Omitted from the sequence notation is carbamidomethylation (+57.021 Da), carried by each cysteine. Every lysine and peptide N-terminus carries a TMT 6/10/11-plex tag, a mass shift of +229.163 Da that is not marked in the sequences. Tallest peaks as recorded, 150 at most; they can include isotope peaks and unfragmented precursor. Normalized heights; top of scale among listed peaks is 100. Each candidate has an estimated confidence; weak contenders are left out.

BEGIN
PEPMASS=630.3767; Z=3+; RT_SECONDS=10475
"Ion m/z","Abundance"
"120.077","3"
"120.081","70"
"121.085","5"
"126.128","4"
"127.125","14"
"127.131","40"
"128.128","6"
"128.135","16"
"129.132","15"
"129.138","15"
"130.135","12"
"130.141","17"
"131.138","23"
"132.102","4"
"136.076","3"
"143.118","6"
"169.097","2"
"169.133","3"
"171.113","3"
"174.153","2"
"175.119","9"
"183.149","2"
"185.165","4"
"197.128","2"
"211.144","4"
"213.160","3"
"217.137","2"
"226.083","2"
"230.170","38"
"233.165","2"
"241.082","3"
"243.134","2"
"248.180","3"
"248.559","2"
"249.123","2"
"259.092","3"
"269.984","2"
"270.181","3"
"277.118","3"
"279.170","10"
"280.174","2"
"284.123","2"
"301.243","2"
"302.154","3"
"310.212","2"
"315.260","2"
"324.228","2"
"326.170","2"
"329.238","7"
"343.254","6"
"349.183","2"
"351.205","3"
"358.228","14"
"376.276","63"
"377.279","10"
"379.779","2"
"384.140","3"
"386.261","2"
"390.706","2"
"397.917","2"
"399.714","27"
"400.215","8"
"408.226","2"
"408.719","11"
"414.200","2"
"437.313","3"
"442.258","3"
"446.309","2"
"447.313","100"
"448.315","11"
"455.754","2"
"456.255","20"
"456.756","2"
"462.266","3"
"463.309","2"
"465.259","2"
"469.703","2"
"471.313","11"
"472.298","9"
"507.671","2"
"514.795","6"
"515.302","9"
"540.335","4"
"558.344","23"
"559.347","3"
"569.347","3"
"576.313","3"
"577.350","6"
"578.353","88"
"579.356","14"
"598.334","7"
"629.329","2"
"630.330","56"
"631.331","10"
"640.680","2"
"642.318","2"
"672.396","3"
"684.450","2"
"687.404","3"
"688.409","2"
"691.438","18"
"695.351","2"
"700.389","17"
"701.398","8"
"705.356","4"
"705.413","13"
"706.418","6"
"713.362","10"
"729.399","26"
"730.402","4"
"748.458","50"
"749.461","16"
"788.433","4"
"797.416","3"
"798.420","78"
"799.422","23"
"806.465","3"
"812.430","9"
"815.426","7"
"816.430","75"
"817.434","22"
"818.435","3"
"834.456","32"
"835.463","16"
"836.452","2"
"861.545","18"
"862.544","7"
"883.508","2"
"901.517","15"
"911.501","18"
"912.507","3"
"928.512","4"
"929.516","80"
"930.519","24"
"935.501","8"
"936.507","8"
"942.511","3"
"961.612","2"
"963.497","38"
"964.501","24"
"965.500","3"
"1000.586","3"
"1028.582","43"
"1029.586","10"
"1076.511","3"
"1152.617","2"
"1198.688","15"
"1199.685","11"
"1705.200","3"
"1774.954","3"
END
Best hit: VGEDVSLVLGIMAK (confident, 99%)
Modified residues: only the fixed ones | Formula: C79[13C]8H151N17[15N]2O24S | Calculated monoisotopic mass: 1888.1109 Da | Mass error: -1.4 ppm | Bond coverage: 12 of 13 | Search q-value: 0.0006 | From protein: NLR family member X1 (NLRX1, Q86UT6) | Stretches of unproven order: D4-V5
Fragment assignments: 126.128 [reporter ion], 127.125 [reporter ion], 127.131 [reporter ion], 128.128 [reporter ion], 128.135 [reporter ion], 129.132 [reporter ion], 129.138 [reporter ion], 130.135 [reporter ion], 130.141 [reporter ion], 131.138 [reporter ion], 143.118 [internal LG-CO], 171.113 [internal LG], 185.165 [internal LV-CO], 213.160 [internal LV], 230.170 [tag ion], 270.181 [internal VLG], 301.243 [a1], 302.154 [internal GIM], 329.238 [b1], 376.276 [y1], 377.279 [y1 iso1], 386.261 [b2], 447.313 [y2], 448.315 [y2 iso1], 472.298 [y7-NH3^2], 515.302 [b3], 578.353 [y3], 579.356 [y3 iso1], 691.438 [y4], 701.398 [a5], 729.399 [b5], 730.402 [b5 iso1], 748.458 [y5], 749.461 [y5 iso1], 788.433 [a6], 798.420 [b6-H2O], 799.422 [b6-H2O iso1], 816.430 [b6], 817.434 [b6 iso1], 818.435 [b6 iso2], 861.545 [y6], 862.544 [y6 iso1], 901.517 [a7], 911.501 [b7-H2O], 912.507 [b7-H2O iso1], 929.516 [b7], 930.519 [b7 iso1], 1000.586 [a8], 1028.582 [b8], 1029.586 [b8 iso1], 1198.688 [b10], 1199.685 [b10 iso1]

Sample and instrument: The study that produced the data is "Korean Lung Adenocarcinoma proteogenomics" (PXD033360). Species: Homo sapiens. Conditions of this sample: material: lung tissue; clinical group: never-smoker lung adenocarcinoma without EGFR or ALK alteration; extract: tryptic peptides, high-pH reversed-phase fraction, global proteome; fraction: 10. The proteins were cleaved with trypsin. How were the spectra acquired? On Q Exactive, using HCD.